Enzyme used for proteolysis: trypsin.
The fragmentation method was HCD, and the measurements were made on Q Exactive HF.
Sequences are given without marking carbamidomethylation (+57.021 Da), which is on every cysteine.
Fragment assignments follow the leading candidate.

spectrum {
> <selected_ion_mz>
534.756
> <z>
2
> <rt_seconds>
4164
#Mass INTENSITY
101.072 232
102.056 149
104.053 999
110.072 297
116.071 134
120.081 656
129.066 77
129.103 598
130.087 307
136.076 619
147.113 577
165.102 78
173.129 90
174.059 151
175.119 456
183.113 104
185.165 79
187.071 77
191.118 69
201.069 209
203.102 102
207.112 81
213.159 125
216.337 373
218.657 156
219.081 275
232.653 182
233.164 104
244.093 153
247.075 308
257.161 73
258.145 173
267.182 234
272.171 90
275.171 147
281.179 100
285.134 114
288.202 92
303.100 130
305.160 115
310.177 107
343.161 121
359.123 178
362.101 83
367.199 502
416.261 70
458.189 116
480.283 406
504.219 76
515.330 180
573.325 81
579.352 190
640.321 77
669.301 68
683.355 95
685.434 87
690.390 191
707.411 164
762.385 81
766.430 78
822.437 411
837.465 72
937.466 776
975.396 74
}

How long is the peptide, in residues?
It contains 9 residues.

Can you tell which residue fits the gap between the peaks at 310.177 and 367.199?
Difference 57.022, in line with glycine (G) (residue mass 57.021).

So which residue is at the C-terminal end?
Lysine, symbol K.

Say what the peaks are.
| m/z | ion |
|---|---|
| 147.113 | y(1) +K |
| 310.177 | y(2) +Y |
| 367.199 | y(3) +G |
| 480.283 | y(4) +L |
| 579.352 | y(5) +V |
| 707.411 | y(6) +Q |
| 822.437 | y(7) +N[Deamidated] |
| 937.466 | y(8) +D |
| 247.075 | b(2) +MD |
| 362.101 | b(3) +N[Deamidated] |
| 129.103 | y(1)-H2O |
| 130.087 | y(1)-NH3 |
| 690.390 | y(6)-NH3 |
| 219.081 | a(2) |
| 185.165 | internal VL-CO |
| 213.159 | internal VL |
| 244.093 | internal N[Deamidated]Q |
| 343.161 | internal N[Deamidated]QV |
| 359.123 | internal DN[Deamidated]Q |
| 458.189 | internal DN[Deamidated]QV |
| 101.072 | immonium Q |
| 104.053 | immonium M |
| 136.076 | immonium Y |

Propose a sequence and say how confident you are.
MDN[Deamidated]QVLGYK - 99%

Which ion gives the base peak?
It is immonium M at m/z 104.053: the immonium ion of methionine.